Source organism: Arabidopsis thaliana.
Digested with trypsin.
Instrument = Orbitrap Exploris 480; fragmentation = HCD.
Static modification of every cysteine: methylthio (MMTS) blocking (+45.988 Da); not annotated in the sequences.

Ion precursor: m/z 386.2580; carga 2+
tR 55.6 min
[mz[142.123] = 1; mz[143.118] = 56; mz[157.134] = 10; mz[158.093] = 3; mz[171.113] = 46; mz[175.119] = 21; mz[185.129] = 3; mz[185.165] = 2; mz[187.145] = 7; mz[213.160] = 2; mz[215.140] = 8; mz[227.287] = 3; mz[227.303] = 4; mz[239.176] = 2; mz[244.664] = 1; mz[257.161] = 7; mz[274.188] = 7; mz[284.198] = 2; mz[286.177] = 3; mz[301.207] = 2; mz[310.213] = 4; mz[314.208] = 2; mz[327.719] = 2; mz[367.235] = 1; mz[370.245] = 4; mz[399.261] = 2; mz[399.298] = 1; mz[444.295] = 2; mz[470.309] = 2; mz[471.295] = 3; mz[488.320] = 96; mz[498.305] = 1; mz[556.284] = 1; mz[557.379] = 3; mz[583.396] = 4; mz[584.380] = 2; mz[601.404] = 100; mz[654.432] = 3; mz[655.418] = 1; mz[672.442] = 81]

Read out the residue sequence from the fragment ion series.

The precursor, m/z 386.2580 with charge state 2+, has neutral mass 770.501 Da.

The y series is read from the C-terminus and starts from water plus a proton (19.018):
y1 175.119: +156.101 = R
y2 274.188: +99.069 = V
y4 488.320: +214.132 = a gap that could be L/I + T
y5 601.404: +113.084 = L/I
y6 672.442: +71.038 = A
Going from the last y ion to the whole peptide (MH+): 99.07 = V

b ladder (N-terminus first), start = proton (1.007):
b2 171.113: +170.106 = a gap that could be A + V, or G + L/I
b3 284.198: +113.085 = L/I

The steps fix VAL[214.132 Da]VR, where a mass stands for residues that they leave open. L = Leu or Ile.

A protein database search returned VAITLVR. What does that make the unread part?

- TL: calculated 214.132, observed 214.132
The peptide's calculated mass is 770.501 Da.

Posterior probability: 99%
Peak identities: 175.12 -> y1 | 274.19 -> y2 | 488.32 -> y4 | 244.66 -> y4²⁺ | 601.40 -> y5 | 301.21 -> y5²⁺ | 672.44 -> y6 | 171.11 -> b2 | 284.20 -> b3 | 158.09 -> y1-NH3 | 257.16 -> y2-NH3 | 370.25 -> y3-NH3 | 470.31 -> y4-H2O | 471.30 -> y4-NH3 | 583.40 -> y5-H2O | 584.38 -> y5-NH3 | 654.43 -> y6-H2O | 655.42 -> y6-NH3 | 327.72 -> y6-H2O²⁺ | 367.24 -> b4-H2O | 143.12 -> a2 | 157.13 -> AI-CO internal | 185.13 -> AI internal | 185.17 -> LV-CO internal | 187.15 -> IT-CO internal | 213.16 -> LV internal | 215.14 -> IT internal | 286.18 -> AIT internal | 314.21 -> TLV internal | 399.26 -> AITL internal